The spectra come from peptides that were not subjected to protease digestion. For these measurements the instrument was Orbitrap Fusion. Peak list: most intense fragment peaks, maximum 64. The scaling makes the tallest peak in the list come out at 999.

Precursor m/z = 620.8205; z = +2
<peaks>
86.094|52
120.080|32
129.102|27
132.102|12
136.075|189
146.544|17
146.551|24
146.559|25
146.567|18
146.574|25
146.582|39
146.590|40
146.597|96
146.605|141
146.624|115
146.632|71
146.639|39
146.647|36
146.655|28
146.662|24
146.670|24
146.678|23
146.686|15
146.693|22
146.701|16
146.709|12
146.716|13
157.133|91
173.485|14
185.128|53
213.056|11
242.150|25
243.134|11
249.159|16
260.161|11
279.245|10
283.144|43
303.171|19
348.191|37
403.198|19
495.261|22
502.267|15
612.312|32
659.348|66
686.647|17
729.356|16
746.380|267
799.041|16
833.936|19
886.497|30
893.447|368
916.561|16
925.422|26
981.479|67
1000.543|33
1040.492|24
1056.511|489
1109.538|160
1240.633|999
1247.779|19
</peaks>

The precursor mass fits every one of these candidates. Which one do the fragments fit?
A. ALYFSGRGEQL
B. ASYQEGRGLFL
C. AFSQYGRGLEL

Result: A, ALYFSGRGEQL. Matching the b and y ions to the spectrum gives 11 for A, 2 for B and 2 for C.

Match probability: 99%
Peak assignments:
L/I immonium 86.094
F immonium 120.080
y1 132.102
Y immonium 136.075
a2 157.133
b2 185.128
y2-18 242.150
y2-17 243.134
y2 260.161
b3 348.191
b4 495.261
p-17^2 612.312
y6 659.348
y7-17 729.356
y7 746.380
y8 893.447
b9 981.479
y9 1056.511
b10 1109.538
p 1240.633